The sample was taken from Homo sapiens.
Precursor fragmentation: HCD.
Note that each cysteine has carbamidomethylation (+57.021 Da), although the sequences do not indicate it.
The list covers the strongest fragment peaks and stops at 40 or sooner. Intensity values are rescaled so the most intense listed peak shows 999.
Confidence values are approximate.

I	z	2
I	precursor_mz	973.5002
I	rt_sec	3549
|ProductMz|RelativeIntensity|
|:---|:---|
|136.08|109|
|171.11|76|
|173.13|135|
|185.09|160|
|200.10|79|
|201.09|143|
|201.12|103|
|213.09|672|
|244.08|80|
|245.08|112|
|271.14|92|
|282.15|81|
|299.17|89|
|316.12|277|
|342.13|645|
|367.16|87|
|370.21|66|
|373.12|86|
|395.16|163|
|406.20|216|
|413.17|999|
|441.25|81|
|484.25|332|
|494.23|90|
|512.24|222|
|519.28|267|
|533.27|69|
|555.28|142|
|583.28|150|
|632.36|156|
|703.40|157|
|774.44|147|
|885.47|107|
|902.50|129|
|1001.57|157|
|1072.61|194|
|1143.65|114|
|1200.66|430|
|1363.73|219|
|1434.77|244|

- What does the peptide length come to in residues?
  20 residues.

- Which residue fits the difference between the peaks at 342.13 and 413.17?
  The distance between the peaks is 71.04, which fits the residue mass of alanine (A), 71.04.

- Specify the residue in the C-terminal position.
  Lysine, K.

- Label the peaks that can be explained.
  406.20: y4
519.28: y5
632.36: y6
703.40: y7
774.44: y8
902.50: y9
1001.57: y10
1072.61: y11
1200.66: y13
1363.73: y14
1434.77: y15
213.09: b2
342.13: b3
413.17: b4
512.24: b5
583.28: b6
885.47: y9-NH3
395.16: b4-H2O
494.23: b5-H2O
185.09: a2
555.28: a6
171.11: int(AV)
173.13: int(LS-CO)
200.10: int(QA)
201.09: int(EA)
201.12: int(LS)
245.08: int(DE)
271.14: int(QAA)
299.17: int(AVQ)
316.12: int(DEA)
370.21: int(AAVQ)
136.08: imm(Y)

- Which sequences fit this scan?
  PDEAVAYGAAVQAAILSGDK
Assignment confidence: 98%

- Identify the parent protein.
  Heat shock cognate 71 kDa protein (HSPA8, P11142), residues 365 to 384.

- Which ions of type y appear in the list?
  y4, y5, y6, y7, y8, y9, y10, y11, y13, y14 and y15.

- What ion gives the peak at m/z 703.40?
  What appears at m/z 703.40 is y7, namely the last 7 residues (AILSGDK), charge 1+.